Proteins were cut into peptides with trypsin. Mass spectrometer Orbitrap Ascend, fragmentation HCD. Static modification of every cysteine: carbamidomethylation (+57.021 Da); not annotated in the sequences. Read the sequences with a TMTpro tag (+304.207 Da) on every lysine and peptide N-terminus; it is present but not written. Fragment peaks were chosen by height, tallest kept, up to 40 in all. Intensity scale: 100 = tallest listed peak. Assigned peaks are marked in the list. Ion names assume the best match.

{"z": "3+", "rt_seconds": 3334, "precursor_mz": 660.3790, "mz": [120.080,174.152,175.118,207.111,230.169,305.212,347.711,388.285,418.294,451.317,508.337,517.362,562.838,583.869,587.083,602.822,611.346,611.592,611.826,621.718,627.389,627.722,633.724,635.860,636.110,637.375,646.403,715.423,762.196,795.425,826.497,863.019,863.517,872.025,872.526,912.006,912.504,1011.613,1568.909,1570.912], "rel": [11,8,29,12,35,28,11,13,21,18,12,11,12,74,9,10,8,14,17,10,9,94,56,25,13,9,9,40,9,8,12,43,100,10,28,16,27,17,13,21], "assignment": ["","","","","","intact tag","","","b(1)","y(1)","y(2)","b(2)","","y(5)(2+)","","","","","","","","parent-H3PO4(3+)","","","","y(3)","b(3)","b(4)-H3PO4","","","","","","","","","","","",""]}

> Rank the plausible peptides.
LVES(+79.97)PKEGK
Match confidence: high
Alternative assignments: none found

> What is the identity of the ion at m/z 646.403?
m/z 646.403 corresponds to b(3), i.e. the first 3 residues (LVE), charge 1+.